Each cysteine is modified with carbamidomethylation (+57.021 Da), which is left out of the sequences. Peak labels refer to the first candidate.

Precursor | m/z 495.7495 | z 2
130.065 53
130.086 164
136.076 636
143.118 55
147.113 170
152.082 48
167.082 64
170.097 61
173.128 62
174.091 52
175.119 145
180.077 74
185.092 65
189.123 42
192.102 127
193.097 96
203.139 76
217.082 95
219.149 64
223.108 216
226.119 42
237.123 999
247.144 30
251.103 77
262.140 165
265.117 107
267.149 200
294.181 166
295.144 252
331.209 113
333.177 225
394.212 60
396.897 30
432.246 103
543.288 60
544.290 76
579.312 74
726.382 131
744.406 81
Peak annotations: 147.113 is y1 +K, 262.140 is y2 +D, 333.177 is y3 +A, 432.246 is y4 +V, 579.312 is y5 +F, 726.382 is y6 +F, 265.117 is b2 +TY, 130.086 is y1-NH3, 237.123 is a2, 219.149 is int. FV-CO, 247.144 is int. FV, 267.149 is int. FF-CO, 295.144 is int. FF, 394.212 is int. FFV, 136.076 is Imm-Y
Likeliest peptide: TYFFVADK (confidence 0.99)
Molecular formula: C49H67N9O13
Precursor error: -1.4 ppm
Explained intensity: 63%
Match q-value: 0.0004

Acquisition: The origin of the sample is Equus caballus. Recorded for this sample: material: synovial fluid; health: osteoarthritis; extract: ProteoMiner low-abundance protein enrichment, on-bead tryptic digest. Proteins were digested with trypsin. Source instrument: Q Exactive.